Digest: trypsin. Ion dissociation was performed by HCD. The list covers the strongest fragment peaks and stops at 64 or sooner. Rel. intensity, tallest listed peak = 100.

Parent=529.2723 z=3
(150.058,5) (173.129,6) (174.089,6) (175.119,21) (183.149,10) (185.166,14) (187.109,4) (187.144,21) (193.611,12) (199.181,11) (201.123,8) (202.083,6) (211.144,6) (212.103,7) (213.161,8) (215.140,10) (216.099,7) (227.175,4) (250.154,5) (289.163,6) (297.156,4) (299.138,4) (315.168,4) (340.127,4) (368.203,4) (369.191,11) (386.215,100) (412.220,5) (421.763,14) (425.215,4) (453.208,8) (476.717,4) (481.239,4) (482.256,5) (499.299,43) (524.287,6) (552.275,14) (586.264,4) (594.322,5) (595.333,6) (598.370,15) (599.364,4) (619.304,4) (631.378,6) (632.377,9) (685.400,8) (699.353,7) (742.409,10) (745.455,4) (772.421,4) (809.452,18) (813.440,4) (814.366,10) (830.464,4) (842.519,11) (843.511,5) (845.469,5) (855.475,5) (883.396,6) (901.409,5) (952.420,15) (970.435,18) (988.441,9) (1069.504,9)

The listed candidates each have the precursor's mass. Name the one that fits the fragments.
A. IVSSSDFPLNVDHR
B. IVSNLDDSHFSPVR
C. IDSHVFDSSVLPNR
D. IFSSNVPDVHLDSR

Candidate C, IDSHVFDSSVLPNR. Matched ions (b and y): 2 for A, 3 for B, 15 for C and 1 for D.

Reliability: 99%
Matched peaks: 175.119 (y1) | 289.163 (y2) | 386.215 (y3) | 193.611 (y3^2+) | 499.299 (y4) | 250.154 (y4^2+) | 598.370 (y5) | 685.400 (y6) | 772.421 (y7) | 453.208 (b4) | 552.275 (b5) | 699.353 (b6) | 814.366 (b7) | 901.409 (b8) | 988.441 (b9) | 368.203 (y3-H2O) | 369.191 (y3-NH3) | 883.396 (b8-H2O) | 970.435 (b9-H2O) | 1069.504 (b10-H2O) | 201.123 (a2) | 425.215 (a4) | 524.287 (a5) | 183.149 (int LP-CO) | 185.166 (int VL-CO) | 187.109 (int SV) | 211.144 (int LP) | 212.103 (int PN) | 213.161 (int VL) | 340.127 (int DSH)